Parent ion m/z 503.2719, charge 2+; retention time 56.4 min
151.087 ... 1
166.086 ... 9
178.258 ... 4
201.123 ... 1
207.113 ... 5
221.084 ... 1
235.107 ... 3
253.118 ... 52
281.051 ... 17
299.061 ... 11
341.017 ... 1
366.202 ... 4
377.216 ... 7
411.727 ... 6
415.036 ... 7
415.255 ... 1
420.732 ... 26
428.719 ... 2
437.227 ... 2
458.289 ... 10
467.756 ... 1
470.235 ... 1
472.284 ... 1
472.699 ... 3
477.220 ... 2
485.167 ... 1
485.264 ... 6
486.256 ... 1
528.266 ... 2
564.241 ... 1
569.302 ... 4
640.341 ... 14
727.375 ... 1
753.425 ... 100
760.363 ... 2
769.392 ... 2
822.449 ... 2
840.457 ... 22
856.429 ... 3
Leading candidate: RPTDVAISF
Chance of being right: 0.99
PTMs: none; Elemental formula: C45H72N12O14; Theoretical neutral mass: 1004.5291 Da; Backbone bonds with an ion: 5 of 8
Explained peaks: 166.086 = y1; 253.118 = y2; 366.202 = y3; 470.235 = b4; 569.302 = b5; 640.341 = b6; 753.425 = b7; 377.216 = b7 2+; 840.457 = b8; 420.732 = b8 2+; 235.107 = y2-H2O; 822.449 = b8-H2O; 411.727 = b8-H2O 2+; 201.123 = IS internal

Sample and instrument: Organism(s): Homo sapiens. Which protease was used? None; the peptides were measured undigested. Note that the data were acquired on Orbitrap Fusion Lumos with CID fragmentation.